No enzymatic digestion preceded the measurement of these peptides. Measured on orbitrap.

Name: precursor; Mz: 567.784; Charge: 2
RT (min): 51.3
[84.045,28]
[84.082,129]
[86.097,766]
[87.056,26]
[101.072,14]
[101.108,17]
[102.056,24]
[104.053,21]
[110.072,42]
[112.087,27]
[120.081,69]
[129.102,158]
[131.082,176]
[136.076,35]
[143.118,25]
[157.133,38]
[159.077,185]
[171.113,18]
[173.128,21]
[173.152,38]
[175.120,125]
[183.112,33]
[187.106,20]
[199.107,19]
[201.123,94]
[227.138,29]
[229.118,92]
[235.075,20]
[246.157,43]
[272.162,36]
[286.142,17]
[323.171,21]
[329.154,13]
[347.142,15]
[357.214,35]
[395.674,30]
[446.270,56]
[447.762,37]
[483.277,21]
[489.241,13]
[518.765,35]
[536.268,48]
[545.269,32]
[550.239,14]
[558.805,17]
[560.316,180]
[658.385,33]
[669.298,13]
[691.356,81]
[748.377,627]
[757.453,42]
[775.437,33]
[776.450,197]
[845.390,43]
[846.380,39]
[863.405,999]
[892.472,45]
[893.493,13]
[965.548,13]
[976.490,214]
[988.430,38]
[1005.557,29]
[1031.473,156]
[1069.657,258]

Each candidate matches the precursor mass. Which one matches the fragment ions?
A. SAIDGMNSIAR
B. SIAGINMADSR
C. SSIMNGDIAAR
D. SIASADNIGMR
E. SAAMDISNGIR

Answer: A (SAIDGMNSIAR). b and y ions that find a matching peak: 10 for A, 4 for B, 2 for C, 4 for D and 3 for E.

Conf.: high, 99%
Labelled peaks: 175.120 (y1), 246.157 (y2), 446.270 (y4), 560.316 (y5), 691.356 (y6), 748.377 (y7), 863.405 (y8), 976.490 (y9), 159.077 (b2), 272.162 (b3), 845.390 (y8-H2O), 846.380 (y8-NH3), 131.082 (a2), 173.128 (int. SI-CO), 183.112 (int. SI-H2O), 201.123 (int. SI), 229.118 (int. ID), 286.142 (int. IDG), 86.097 (imm(L/I)), 87.056 (imm(N)), 104.053 (imm(M)), 112.087 (imm(R-NH3))